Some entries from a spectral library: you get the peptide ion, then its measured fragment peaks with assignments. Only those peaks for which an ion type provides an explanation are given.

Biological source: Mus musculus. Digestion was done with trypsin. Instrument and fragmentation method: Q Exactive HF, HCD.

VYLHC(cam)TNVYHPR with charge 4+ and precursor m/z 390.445
175.1189 476 y1
205.1187 193 y3++
223.1558 77 internal LH-CO
235.1444 324 a2
249.1598 423 internal YL-CO
251.1503 214 internal LH
255.1446 127 y2-NH3
262.0865 51 internal C(cam)T
263.1410 53 b2
272.1718 999 y2
277.1560 72 internal YL
286.6509 108 y4++
298.0971 216 internal HC(cam)
301.1295 72 internal YH
376.1285 79 internal C(cam)TN
395.1845 453 y9+++
409.2307 848 y3
414.2137 156 internal YLH
432.8800 150 y10+++
475.1969 47 internal C(cam)TNV
487.2372 80 y11+++
515.2331 69 y8-NH3++
523.7478 168 y8++
572.2941 888 y4
592.2753 317 y9++
671.3628 222 y5
785.4070 146 y6
886.4529 191 y7
888.4087 176 b7
1046.4902 161 y8
Estimated confidence: 99%

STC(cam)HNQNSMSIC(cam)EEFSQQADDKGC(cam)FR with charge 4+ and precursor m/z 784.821
175.1190 92 y1
259.0911 70 internal EE
262.0854 119 internal TC(cam)
290.0806 255 internal C(cam)E
419.1227 332 internal C(cam)EE
421.6656 74 b7++
456.1746 187 b8-H2O++
456.6691 214 b8-NH3++
465.1801 284 b8++
539.2417 265 y4
565.2118 192 b10-H2O++
574.2181 86 b10++
600.2198 108 b5
604.2637 83 y10-NH3++
612.7745 66 y10++
626.2578 111 y15+++
656.2905 319 y11++
667.3352 313 y5
728.2783 174 b6
729.8257 369 y12++
782.3628 235 y6
794.3460 370 y13++
842.3240 193 b7
849.8611 109 y14-H2O++
850.3611 141 y14-NH3++
858.8675 421 y14++
897.3887 216 y7
911.3427 200 b8-H2O
929.3542 303 b8
929.8741 90 y15-H2O++
930.3677 331 y15-NH3++
938.8833 999 y15++
968.4250 393 y8
995.4249 220 y16++
1030.4314 72 y17-NH3++
1038.9452 359 y17++
1042.3795 105 b9-H2O
1060.3947 118 b9
1079.4611 89 y9-NH3
1096.4822 299 y9
1104.4613 75 y18++
1129.4147 348 b10-H2O
1147.4283 212 b10
1224.5387 142 y10
1242.4985 112 b11-H2O
1260.5057 74 b11
1311.5724 330 y11
1458.6429 150 y12
Estimated confidence: 99%

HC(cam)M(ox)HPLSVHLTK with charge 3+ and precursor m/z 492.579
147.1128 999 y1
230.1499 101 y2-H2O
248.1612 484 y2
291.5991 102 b4++
298.0969 175 b2
324.1654 121 internal SVH
361.2443 86 y3
431.1799 85 b7-H2O++
437.2523 110 internal LSVH
445.1335 117 b3
447.7741 320 y8++
471.2463 325 prec-CH4SO+++
480.7119 115 b8-H2O++
498.3060 116 y4
518.1935 203 b4-CH4SO
554.1948 223 a4
558.2458 267 b9++
582.1915 414 b4
684.4059 393 y6
797.4910 167 y7
894.5386 172 y8
914.4335 86 b8-CH4SO
978.4230 171 b8
Estimated confidence: 99%

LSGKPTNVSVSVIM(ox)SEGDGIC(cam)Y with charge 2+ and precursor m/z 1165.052
186.1236 156 internal GK
273.1566 61 internal SGK
274.1236 47 internal IC(cam)
313.1515 48 internal PTN
324.1009 137 y2-H2O
331.1450 64 internal GIC(cam)
342.1116 999 y2
386.2423 60 b4
412.2192 90 internal PTNV
455.1971 41 y3
499.2532 40 internal PTNVS
584.3462 39 b6
698.3846 62 b7
797.4511 287 b8
813.3235 46 y7
884.4747 79 b9
900.3420 97 y8
965.5473 75 b10-H2O
983.5600 243 b10
1047.3755 77 y9
1052.5732 40 b11-H2O
1070.5815 103 b11
1151.6372 109 b12-H2O
1160.4771 44 y10
1169.6555 233 b12
1264.7345 49 b13-H2O
1282.7361 274 b13
1346.5662 39 y12
1429.7671 124 b14
1645.8477 73 b16
1817.9281 68 b18
1988.0125 86 b20
Estimated confidence: 99%